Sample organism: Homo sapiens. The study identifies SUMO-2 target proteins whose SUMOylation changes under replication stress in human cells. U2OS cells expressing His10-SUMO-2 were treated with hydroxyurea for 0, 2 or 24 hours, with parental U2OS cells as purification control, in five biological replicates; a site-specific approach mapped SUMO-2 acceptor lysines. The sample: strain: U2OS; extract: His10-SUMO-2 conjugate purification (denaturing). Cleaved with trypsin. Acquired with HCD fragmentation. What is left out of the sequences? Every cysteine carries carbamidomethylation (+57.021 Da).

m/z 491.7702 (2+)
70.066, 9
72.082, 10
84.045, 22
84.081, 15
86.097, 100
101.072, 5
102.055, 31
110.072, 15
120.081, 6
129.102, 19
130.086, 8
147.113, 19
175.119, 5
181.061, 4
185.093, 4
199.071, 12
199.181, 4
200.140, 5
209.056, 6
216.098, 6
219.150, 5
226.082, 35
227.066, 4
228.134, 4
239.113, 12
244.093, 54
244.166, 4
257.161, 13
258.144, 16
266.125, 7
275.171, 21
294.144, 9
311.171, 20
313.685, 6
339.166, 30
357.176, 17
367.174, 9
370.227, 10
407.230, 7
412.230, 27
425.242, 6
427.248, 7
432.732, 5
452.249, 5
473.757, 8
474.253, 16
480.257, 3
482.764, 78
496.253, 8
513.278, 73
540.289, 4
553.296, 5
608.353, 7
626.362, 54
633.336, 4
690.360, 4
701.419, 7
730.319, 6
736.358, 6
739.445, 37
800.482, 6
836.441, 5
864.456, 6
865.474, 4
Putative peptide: ENLLTHQK
Posterior probability: 0.90
Next best: -
Molecular formula: C42H71N13O14; Monoisotopic mass: 981.5243 Da; Mass error: +1.5 ppm; Bonds covered: 7 of 7; Residues whose order the peaks leave open: none
Ions assigned: y1+ +K 147.113; y2+ +Q 275.171; y3+ +H 412.230; y4+ +T 513.278; y5+ +L 626.362; y5++ 313.685; y6+ +L 739.445; y6++ 370.227; y7++ +N 427.248; b2+ +EN 244.093; b3+ +L 357.176; y1-H2O+ 129.102; y1-NH3+ 130.086; y2-H2O+ 257.161; y2-NH3+ 258.144; y4-NH3+ 496.253; y5-H2O+ 608.353; b2-H2O+ 226.082; b2-NH3+ 227.066; b3-H2O+ 339.166; b4-H2O+ 452.249; b5-H2O+ 553.296; b6-H2O+ 690.360; a1+ 102.055; a2+ 216.098; prec-H2O++ 482.764; internal NL-CO 200.140; internal NL 228.134; internal TH 239.113; internal HQ 266.125; internal THQ 367.174; internal LTHQ 480.257; E-H2O immonium 84.045; K-NH3 immonium 84.081; L/I immonium 86.097; Q immonium 101.072; H immonium 110.072